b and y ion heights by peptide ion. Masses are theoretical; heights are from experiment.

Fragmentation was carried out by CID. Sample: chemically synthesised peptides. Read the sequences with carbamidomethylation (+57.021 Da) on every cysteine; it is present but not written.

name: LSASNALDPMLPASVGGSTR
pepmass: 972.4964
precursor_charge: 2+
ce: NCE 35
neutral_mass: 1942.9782
(473.235,200) b5
(477.242,900) y5
(538.282,100) y11 2+
(544.273,300) b6
(576.310,400) y6
(586.808,100) y12 2+
(657.357,600) b7
(663.342,700) y7
(700.864,300) y14 2+
(736.382,200) y15 2+
(772.384,3501) b8
(793.404,200) y16 2+
(831.432,9800) y9
(836.920,300) y17 2+
(869.436,400) b9
(872.438,200) y18 2+
(915.954,400) y19 2+
(944.516,1700) y10
(1000.477,1200) b10
(1075.556,300) y11
(1113.561,4600) b11
(1172.609,10000) y12
(1210.614,100) b12
(1281.651,300) b13
(1287.636,4399) y13
(1368.683,300) b14
(1400.720,1500) y14
(1467.751,700) b15
(1471.757,500) y15
(1524.773,100) b16
(1581.794,200) b17
(1585.800,100) y16
(1769.874,200) b19

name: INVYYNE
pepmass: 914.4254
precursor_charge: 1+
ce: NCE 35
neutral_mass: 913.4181
(262.103,300) y2
(327.203,1500) b3
(425.167,1500) y3
(490.266,2700) b4
(588.230,4099) y4
(653.329,10000) b5
(687.298,2600) y5
(767.372,8301) b6
(801.341,500) y6

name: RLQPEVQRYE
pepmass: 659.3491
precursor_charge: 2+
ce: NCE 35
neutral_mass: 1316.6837
(270.192,513) b2
(311.124,1025) y2
(398.251,3076) b3
(460.727,256) y7 2+
(467.225,513) y3
(495.304,256) b4
(504.291,10000) b8 2+
(585.823,4102) b9 2+
(595.283,8848) y4
(624.346,4744) b5
(694.352,3589) y5
(723.415,2435) b6
(823.394,641) y6
(851.473,2307) b7
(920.447,3206) y7
(1048.506,769) y8
(1161.590,1410) y9

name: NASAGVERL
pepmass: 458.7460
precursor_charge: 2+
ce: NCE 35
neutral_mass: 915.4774
(186.087,5200) b2
(258.661,100) y4 2+
(273.119,1200) b3
(288.203,800) y2
(322.690,300) y6 2+
(344.156,1700) b4
(366.206,700) y7 2+
(393.199,4299) b8 2+
(401.178,1600) b5
(417.246,3301) y3
(500.246,1300) b6
(516.314,1400) y4
(573.336,8599) y5
(629.289,300) b7
(644.373,5898) y6
(731.405,10000) y7
(785.390,700) b8
(802.442,200) y8

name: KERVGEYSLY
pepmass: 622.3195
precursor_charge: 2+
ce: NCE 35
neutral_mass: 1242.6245
(182.081,100) y1
(295.165,600) y2
(350.193,100) b6 2+
(414.246,400) b3
(431.725,500) b7 2+
(475.241,900) b8 2+
(493.751,200) y8 2+
(513.314,700) b4
(531.783,10000) b9 2+
(545.261,300) y4
(558.272,100) y9 2+
(570.336,200) b5
(674.303,100) y5
(699.378,900) b6
(731.325,200) y6
(830.393,200) y7
(862.442,1100) b7
(949.474,600) b8
(986.494,600) y8
(1062.558,700) b9
(1115.537,900) y9

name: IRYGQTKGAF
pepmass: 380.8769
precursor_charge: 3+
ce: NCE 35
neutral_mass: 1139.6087
(166.086,4783) y1
(262.147,870) y5 2+
(270.192,2174) b2
(309.672,4348) b5 2+
(326.177,435) y6 2+
(360.195,6089) b6 2+
(422.240,1305) y4
(424.243,435) b7 2+
(436.219,2610) y8 2+
(488.272,10000) b9 2+
(490.277,870) b4
(514.270,2610) y9 2+
(523.287,6523) y5
(618.336,870) b5

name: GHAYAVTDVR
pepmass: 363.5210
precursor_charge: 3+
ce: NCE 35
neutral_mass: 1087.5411
(195.088,1200) b2
(245.635,3401) y4 2+
(250.616,200) b5 2+
(266.125,200) b3
(274.187,1500) y2
(295.169,700) y5 2+
(300.150,7202) b6 2+
(350.674,3201) b7 2+
(389.214,2400) y3
(408.188,400) b8 2+
(429.188,300) b4
(457.722,200) b9 2+
(490.262,10000) y4
(500.225,3201) b5
(589.330,100) y5
(599.294,2500) b6

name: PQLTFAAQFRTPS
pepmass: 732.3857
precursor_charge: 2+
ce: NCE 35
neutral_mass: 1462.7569
(226.119,2900) b2
(304.150,2600) y3
(339.203,5000) b3
(440.250,200) b4
(460.251,600) y4
(512.764,100) y9 2+
(563.288,300) y10 2+
(580.814,2300) b10 2+
(587.319,300) b5
(607.320,1300) y5
(619.830,600) y11 2+
(631.338,100) b11 2+
(658.356,700) b6
(679.864,200) b12 2+
(683.859,900) y12 2+
(806.416,1000) y7
(857.452,200) b8
(877.453,1000) y8
(1004.520,300) b9
(1024.521,800) y9
(1125.569,10000) y10
(1160.621,9800) b10
(1238.653,9399) y11
(1366.711,200) y12

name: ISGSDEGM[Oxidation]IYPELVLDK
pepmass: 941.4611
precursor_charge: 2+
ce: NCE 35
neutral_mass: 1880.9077
(375.224,1200) y3
(460.204,500) b5
(474.292,800) y4
(587.376,700) y5
(589.246,300) b6
(646.268,200) b7
(647.342,100) y11 2+
(711.863,200) y12 2+
(716.419,300) y6
(793.303,800) b8
(813.472,10000) y7
(841.403,800) y15 2+
(884.919,900) y16 2+
(906.387,2000) b9
(976.535,7700) y8
(1069.451,2800) b10
(1089.619,2900) y9
(1236.654,900) y10
(1293.676,2900) y11
(1295.546,500) b12
(1408.630,800) b13
(1422.719,1200) y12
(1507.698,1600) b14
(1537.745,400) y13
(1620.783,400) b15
(1735.809,300) b16

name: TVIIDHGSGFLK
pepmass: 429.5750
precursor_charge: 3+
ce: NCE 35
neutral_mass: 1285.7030
(201.123,900) b2
(487.259,600) y9 2+
(543.801,10000) y10 2+
(593.335,200) y11 2+
(608.340,200) y6